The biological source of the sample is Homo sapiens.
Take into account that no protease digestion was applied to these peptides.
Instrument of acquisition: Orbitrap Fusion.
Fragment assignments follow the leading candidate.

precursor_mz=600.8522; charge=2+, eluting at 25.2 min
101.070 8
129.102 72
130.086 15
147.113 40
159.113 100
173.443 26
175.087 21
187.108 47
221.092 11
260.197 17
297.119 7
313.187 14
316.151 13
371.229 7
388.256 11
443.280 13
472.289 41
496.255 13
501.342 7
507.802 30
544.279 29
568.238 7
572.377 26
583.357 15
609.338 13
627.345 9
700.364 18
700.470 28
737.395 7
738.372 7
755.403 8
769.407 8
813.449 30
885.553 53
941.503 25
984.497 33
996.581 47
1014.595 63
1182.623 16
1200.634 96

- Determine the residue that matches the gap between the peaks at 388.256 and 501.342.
  The gap equals 113.086 and corresponds to leucine or isoleucine (L/I), which has a residue mass of 113.084.

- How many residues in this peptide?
  Residues: 11.

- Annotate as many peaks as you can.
  101.070	imm(Q)
129.102	y1-H2O
130.086	y1-NH3
147.113	y1
159.113	a2
187.108	b2
260.197	y2
313.187	int. AIQ
316.151	b3
371.229	y3-NH3
388.256	y3
443.280	y8++
501.342	y4
507.802	y9++
572.377	y5
700.364	b7
700.470	y6
813.449	b8
885.553	y8
941.503	b9
996.581	y9-H2O
1014.595	y9

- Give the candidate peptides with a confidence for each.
  SVEGQKAIQIK
Estimated confidence: 0.99
Alternative assignments: none in contention